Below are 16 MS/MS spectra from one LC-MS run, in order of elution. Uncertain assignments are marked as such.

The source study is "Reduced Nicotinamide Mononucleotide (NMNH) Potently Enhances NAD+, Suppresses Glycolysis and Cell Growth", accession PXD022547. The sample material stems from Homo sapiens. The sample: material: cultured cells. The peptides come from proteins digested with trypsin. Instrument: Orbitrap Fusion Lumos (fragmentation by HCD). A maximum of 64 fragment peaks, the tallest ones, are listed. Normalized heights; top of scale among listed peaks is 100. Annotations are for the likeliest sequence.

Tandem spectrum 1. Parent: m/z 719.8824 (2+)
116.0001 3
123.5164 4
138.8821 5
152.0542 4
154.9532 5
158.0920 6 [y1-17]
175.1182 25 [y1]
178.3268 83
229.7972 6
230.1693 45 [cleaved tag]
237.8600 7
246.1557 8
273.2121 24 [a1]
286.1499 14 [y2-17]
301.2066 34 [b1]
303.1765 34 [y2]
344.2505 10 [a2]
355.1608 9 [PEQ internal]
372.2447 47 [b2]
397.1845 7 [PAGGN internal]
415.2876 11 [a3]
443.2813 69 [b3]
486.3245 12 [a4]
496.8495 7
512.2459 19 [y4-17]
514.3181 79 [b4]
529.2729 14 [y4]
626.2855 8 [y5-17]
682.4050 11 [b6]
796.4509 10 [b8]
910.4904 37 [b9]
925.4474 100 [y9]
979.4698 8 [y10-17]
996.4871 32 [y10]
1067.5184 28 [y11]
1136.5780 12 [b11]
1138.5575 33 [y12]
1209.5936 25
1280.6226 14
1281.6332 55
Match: [+229.1629]-AAAAPAGGNPEQR
Confidence in the match: confident, 99%
Matched intensity: 77% | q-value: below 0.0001 | Species: Homo sapiens | Neutral mass: 1437.750 Da

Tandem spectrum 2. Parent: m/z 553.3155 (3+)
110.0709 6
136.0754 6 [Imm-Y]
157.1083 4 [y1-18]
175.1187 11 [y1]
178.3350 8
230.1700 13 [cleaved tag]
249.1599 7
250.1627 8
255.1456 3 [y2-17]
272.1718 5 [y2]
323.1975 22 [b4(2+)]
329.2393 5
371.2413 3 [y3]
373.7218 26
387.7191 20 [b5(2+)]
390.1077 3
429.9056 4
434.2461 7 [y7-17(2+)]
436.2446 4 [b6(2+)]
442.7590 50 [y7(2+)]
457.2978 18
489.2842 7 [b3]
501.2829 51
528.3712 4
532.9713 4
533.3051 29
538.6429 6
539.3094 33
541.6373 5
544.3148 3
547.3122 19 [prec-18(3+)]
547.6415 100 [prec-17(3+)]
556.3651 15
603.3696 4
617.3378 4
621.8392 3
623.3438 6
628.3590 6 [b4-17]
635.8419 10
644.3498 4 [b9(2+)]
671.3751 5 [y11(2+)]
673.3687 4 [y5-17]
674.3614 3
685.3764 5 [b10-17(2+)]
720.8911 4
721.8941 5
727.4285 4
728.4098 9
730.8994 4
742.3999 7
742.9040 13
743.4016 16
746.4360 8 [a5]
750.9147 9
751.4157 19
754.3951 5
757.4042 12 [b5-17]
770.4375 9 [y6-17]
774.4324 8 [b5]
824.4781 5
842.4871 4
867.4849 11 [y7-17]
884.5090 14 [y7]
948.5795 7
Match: [+229.1629]-SATREPPYRVPR
Confidence in the match: confident, 99%
Matched intensity: 49% | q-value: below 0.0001 | Species: Homo sapiens | Neutral mass: 1656.925 Da

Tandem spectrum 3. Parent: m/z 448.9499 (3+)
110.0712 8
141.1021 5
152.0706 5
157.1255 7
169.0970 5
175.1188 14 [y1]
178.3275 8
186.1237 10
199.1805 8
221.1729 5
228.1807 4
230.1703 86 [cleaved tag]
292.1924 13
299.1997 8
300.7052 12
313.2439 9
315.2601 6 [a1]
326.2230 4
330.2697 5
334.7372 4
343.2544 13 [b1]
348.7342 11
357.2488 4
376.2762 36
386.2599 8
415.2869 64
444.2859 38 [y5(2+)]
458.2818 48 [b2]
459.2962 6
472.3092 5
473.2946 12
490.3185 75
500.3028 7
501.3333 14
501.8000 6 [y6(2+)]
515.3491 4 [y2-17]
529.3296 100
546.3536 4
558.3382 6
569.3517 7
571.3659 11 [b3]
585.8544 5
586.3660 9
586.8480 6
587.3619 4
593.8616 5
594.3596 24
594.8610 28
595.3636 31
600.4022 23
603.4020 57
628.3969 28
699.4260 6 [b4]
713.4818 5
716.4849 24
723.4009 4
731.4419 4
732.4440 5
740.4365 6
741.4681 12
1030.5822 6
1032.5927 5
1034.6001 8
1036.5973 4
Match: [+229.1629]-LDIQNK[+229.1629]R
Confidence in the match: fairly confident, 85%
Alternative assignments: another sequence or form, doubtful, 15%
Matched intensity: 23% | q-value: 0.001 | Species: Homo sapiens | Neutral mass: 1343.828 Da

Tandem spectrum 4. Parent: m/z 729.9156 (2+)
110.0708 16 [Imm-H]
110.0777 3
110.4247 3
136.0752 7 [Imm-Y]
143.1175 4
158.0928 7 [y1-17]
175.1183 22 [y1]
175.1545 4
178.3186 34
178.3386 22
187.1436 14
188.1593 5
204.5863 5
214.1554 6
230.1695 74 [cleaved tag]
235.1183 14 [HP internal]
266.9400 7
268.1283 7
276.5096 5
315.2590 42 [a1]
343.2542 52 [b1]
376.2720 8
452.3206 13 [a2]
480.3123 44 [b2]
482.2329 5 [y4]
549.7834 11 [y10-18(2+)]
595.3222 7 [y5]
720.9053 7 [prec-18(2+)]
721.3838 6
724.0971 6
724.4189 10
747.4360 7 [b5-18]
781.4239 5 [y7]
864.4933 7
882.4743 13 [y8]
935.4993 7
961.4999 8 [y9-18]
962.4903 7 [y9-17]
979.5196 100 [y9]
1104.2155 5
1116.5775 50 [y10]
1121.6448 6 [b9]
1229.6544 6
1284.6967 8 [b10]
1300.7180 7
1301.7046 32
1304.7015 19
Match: [+229.1629]-IHPTSVISGYR
Confidence in the match: confident, 99%
Matched intensity: 69% | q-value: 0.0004 | Species: Homo sapiens | Neutral mass: 1457.817 Da

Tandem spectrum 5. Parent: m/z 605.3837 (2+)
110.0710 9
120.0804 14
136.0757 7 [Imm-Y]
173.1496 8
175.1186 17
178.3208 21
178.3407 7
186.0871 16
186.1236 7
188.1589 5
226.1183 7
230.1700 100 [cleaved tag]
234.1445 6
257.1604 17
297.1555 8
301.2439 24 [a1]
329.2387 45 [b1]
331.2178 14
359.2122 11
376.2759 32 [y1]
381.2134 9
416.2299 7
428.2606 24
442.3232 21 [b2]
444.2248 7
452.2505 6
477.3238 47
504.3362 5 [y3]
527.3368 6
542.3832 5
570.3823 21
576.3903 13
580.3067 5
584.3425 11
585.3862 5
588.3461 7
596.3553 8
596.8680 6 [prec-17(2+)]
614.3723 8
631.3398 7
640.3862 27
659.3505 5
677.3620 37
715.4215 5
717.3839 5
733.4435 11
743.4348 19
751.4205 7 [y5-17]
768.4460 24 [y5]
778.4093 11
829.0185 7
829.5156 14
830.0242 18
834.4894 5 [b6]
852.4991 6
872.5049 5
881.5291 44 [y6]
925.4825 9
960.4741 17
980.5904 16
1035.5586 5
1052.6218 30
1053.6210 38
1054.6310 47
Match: [+229.1629]-VLYTAGK[+229.1629]
Confidence in the match: leaning, 75%
Alternative assignments: another sequence or form, doubtful, 25%
Neutral mass: 1208.753 Da

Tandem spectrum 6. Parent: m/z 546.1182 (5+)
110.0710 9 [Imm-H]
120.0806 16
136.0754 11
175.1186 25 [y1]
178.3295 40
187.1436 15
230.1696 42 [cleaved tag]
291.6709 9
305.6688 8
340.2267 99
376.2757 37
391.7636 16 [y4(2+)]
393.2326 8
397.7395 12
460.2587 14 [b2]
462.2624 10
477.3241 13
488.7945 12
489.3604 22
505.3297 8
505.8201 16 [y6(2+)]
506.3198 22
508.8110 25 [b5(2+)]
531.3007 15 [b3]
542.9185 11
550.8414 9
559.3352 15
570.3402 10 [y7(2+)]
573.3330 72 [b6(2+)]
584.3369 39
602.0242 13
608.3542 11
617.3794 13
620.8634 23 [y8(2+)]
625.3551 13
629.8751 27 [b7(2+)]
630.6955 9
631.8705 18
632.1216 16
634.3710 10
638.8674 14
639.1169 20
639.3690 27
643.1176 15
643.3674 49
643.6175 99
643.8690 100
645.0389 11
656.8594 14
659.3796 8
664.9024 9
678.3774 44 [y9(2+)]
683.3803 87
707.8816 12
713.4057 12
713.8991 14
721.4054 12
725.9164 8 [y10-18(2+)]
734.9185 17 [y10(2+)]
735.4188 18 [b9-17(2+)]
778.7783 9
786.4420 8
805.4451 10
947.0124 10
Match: [+229.1629]-TEAQK[+229.1629]ELLDTELDLHK[+229.1629]R
Confidence in the match: confident, 99%
Matched intensity: 26% | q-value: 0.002 | Species: Homo sapiens | Neutral mass: 2725.555 Da

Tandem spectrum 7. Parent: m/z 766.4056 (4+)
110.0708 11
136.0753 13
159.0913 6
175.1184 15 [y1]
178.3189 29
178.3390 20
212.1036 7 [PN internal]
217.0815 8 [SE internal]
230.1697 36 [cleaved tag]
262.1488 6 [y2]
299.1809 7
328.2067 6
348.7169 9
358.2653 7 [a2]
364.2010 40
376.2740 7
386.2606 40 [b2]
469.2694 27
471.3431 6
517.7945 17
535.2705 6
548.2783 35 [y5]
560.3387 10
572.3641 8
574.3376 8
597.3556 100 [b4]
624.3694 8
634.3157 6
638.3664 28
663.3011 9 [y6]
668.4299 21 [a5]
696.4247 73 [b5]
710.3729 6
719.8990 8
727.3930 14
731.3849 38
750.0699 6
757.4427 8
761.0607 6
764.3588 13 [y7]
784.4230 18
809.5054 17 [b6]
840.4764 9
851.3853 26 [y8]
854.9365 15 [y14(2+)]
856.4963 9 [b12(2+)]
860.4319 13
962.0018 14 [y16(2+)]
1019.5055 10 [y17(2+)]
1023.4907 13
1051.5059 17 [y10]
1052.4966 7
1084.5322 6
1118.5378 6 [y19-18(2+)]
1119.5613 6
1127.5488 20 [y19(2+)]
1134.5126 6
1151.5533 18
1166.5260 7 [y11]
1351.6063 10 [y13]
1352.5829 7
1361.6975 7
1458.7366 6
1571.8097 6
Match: [+229.1629]-GVPNVISEDTLK[+229.1629]GQDSLSTDTGQSR
Confidence in the match: confident, 99%
Matched intensity: 52% | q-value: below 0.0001 | Species: Homo sapiens | Neutral mass: 3061.593 Da

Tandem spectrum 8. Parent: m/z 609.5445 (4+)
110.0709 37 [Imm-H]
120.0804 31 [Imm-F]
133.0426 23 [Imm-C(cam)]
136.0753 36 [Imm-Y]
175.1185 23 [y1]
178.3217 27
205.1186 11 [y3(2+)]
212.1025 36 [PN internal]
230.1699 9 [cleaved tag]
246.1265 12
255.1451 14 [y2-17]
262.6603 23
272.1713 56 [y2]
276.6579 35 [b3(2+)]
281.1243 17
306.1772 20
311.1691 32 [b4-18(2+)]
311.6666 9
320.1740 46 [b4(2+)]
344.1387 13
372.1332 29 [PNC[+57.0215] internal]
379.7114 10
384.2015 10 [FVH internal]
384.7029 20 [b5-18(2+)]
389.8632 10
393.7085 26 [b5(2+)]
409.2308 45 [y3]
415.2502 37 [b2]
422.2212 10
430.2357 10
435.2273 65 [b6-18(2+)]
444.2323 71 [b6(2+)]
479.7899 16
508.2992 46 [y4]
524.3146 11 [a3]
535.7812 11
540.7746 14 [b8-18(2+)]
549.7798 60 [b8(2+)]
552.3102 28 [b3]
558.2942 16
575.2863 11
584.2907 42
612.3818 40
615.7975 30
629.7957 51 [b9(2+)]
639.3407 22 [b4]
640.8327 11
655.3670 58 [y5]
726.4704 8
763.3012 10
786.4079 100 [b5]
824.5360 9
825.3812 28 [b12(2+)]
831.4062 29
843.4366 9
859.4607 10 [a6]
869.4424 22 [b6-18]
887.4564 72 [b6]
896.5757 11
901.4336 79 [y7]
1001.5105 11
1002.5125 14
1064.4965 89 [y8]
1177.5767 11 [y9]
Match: [+229.1629]-ANHSFTPNC[+57.0215]IYDMFVHPR
Confidence in the match: confident, 99%
Matched intensity: 76% | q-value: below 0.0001 | Species: Homo sapiens | Neutral mass: 2434.149 Da

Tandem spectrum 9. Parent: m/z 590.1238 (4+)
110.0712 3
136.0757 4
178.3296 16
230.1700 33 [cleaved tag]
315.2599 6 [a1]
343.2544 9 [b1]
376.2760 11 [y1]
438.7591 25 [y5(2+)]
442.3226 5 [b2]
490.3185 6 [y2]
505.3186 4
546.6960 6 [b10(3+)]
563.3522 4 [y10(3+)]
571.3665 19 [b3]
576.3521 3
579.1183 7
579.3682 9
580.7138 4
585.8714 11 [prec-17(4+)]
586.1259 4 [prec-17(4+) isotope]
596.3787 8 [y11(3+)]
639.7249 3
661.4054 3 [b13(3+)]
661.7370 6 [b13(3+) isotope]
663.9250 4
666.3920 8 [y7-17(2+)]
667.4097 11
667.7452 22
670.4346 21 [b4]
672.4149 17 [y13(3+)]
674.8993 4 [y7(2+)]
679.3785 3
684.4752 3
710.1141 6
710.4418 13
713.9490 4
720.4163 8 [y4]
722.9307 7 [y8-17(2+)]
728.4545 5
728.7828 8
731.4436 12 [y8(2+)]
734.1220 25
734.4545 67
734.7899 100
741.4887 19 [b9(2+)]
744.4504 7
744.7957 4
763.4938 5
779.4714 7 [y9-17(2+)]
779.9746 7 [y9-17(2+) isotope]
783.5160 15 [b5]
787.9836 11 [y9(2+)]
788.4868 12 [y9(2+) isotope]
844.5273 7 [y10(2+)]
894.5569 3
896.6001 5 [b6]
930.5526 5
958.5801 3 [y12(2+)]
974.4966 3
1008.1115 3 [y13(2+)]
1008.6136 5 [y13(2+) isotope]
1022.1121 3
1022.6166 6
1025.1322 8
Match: [+229.1629]-IVEVLLIK[+229.1629]DRETNK[+229.1629]
Confidence in the match: confident, 99%
Matched intensity: 47% | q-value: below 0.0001 | Species: Homo sapiens | Neutral mass: 2356.466 Da

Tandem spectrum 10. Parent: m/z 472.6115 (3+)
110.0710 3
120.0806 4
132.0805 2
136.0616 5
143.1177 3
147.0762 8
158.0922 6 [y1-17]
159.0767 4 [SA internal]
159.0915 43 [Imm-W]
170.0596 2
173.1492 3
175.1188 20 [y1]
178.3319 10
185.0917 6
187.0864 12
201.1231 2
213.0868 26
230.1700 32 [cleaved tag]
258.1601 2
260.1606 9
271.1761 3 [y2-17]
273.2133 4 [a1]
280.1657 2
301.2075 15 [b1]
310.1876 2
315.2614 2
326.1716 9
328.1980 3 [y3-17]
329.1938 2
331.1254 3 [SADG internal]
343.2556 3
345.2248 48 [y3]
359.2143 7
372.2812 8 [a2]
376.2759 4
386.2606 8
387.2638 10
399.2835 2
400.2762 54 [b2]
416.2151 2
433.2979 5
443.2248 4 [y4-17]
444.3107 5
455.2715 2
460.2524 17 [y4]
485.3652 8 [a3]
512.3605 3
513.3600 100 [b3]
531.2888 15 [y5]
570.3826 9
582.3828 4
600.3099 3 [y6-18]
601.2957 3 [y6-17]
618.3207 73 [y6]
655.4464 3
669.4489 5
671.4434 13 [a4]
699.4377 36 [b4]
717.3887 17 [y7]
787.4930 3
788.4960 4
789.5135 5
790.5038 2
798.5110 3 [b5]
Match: [+229.1629]-AVLWVSADGLR
Confidence in the match: confident, 99%
Matched intensity: 73% | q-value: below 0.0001 | Species: Homo sapiens | Neutral mass: 1414.813 Da

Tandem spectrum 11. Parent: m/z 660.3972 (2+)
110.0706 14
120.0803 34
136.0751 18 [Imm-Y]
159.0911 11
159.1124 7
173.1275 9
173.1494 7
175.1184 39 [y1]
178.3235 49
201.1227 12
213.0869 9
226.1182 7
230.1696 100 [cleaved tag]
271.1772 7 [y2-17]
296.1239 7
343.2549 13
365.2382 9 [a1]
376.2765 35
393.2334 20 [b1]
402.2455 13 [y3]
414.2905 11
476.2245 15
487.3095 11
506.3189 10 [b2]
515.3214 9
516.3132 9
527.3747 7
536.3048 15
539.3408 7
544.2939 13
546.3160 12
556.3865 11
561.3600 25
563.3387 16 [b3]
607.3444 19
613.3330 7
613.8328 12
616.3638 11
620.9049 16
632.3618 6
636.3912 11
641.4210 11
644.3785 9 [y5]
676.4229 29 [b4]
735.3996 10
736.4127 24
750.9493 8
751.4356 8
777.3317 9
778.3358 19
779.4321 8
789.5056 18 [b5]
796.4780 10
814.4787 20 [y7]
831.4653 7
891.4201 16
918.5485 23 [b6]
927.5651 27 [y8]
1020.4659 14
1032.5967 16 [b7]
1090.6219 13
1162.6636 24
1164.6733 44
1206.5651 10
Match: [+229.1629]-YLGLLENLR
Confidence in the match: confident, 99%
Matched intensity: 36% | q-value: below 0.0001 | Species: Homo sapiens | Neutral mass: 1318.780 Da

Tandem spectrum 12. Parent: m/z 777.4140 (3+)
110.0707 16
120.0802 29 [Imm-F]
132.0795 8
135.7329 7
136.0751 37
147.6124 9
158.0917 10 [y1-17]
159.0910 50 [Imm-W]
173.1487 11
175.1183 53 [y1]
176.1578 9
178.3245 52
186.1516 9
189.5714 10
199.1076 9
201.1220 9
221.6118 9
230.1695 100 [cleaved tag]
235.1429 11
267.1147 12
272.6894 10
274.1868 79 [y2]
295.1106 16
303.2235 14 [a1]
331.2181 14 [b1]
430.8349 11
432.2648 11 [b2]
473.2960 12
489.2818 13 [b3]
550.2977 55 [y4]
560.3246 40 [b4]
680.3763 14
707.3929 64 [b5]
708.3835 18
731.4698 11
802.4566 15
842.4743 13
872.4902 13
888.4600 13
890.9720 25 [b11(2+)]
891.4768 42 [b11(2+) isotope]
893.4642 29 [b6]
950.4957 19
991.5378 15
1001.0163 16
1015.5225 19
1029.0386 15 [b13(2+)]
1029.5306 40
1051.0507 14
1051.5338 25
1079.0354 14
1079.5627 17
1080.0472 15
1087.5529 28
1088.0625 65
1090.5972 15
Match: [+229.1629]-TTGAFWQTWK[+229.1629]DFEVR
Confidence in the match: confident, 99%
Matched intensity: 49% | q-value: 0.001 | Species: Homo sapiens | Neutral mass: 2329.220 Da

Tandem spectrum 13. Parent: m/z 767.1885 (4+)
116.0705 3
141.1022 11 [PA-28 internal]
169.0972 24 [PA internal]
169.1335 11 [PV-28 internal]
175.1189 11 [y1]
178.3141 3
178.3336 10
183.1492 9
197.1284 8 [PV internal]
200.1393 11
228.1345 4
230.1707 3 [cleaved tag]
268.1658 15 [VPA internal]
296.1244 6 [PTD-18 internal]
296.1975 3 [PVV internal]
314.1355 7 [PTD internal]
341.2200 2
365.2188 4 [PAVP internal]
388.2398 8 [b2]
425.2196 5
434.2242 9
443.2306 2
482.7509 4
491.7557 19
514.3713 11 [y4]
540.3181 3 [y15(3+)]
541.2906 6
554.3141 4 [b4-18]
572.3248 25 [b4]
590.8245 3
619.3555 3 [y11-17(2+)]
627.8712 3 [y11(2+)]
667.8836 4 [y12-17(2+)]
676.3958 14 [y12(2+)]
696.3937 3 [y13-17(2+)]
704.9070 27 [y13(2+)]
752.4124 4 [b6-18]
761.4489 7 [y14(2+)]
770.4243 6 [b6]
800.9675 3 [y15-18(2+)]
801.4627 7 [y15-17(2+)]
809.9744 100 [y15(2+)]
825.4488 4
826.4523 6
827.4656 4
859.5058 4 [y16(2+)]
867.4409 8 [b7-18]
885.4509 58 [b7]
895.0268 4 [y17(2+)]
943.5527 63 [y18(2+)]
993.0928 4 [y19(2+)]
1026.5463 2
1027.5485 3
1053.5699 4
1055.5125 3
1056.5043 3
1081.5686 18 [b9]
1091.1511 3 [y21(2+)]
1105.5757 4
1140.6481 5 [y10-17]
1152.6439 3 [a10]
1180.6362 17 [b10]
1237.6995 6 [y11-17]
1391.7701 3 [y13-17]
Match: [+229.1629]-ASPSPTDPVVPAVPIGPPPAGFRDILLR
Confidence in the match: confident, 99%
Matched intensity: 81% | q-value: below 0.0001 | Species: Homo sapiens | Neutral mass: 3064.725 Da

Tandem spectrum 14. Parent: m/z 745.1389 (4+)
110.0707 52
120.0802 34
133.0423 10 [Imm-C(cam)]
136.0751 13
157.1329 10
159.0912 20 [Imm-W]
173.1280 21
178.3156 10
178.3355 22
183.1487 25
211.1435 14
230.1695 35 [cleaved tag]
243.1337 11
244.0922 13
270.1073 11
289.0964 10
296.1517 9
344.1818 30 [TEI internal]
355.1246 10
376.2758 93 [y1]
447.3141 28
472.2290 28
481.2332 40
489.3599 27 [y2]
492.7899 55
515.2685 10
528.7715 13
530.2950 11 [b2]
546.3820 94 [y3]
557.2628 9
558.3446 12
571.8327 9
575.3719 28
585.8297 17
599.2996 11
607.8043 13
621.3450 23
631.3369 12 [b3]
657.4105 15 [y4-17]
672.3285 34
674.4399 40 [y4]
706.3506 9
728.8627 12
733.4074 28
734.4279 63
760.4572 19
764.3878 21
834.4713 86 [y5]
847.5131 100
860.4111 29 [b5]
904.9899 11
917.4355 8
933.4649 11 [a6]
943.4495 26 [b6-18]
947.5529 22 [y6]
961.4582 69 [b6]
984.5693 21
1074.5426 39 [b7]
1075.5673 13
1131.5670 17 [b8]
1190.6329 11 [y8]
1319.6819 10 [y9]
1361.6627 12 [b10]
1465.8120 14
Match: [+229.1629]-WNTDNTLGTEIAIEDQIC[+57.0215]QGLK[+229.1629]
Confidence in the match: confident, 99%
Matched intensity: 44% | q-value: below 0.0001 | Species: Homo sapiens | Neutral mass: 2976.526 Da

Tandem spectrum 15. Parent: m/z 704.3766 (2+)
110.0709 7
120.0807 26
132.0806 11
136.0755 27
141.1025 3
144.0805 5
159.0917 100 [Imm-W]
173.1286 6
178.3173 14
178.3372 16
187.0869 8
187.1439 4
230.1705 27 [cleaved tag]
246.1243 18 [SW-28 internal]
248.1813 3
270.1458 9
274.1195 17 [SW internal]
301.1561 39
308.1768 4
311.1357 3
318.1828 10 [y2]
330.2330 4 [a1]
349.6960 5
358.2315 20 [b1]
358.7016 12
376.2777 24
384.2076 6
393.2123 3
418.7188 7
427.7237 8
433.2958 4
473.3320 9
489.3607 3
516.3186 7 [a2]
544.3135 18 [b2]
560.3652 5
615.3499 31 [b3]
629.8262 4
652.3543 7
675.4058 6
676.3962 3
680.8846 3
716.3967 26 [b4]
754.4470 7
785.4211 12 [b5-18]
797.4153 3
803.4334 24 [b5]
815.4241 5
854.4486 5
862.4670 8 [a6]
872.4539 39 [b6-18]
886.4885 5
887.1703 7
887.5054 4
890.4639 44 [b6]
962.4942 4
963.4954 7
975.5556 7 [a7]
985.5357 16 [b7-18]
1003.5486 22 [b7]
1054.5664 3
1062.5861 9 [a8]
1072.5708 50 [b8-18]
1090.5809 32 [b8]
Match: [+229.1629]-QWATSSLSWL
Confidence in the match: confident, 99%
Matched intensity: 61% | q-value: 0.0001 | Species: Homo sapiens | Neutral mass: 1406.739 Da

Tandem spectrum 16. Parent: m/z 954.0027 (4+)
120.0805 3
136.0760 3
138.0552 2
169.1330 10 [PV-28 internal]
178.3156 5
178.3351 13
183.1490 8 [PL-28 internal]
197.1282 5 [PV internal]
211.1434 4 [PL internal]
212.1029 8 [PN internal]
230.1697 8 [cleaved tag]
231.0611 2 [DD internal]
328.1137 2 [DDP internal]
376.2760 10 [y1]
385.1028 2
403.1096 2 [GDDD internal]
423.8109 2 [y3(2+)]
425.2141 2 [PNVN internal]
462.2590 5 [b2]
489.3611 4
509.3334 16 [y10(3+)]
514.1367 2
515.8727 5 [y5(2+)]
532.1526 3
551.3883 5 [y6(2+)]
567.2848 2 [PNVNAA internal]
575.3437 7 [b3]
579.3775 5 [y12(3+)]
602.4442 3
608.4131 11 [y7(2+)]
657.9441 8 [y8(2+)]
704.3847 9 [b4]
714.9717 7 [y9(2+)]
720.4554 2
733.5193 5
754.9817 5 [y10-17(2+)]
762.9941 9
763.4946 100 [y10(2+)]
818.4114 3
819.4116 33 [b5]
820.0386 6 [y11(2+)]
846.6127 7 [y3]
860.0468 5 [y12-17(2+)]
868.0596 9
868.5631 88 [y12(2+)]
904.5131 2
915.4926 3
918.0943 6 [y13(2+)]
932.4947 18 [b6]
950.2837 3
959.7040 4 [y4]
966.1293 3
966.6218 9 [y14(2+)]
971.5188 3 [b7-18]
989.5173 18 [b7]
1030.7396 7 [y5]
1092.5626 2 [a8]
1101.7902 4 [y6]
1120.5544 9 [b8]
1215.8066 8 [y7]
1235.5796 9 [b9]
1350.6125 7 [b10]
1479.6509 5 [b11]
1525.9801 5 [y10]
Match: [+229.1629]-TMLEDLGMDDEGDDDPVPLPNVNAAILK[+229.1629]K[+229.1629]
Confidence in the match: confident, 99%
Matched intensity: 86% | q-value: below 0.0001 | Species: Homo sapiens | Neutral mass: 3811.982 Da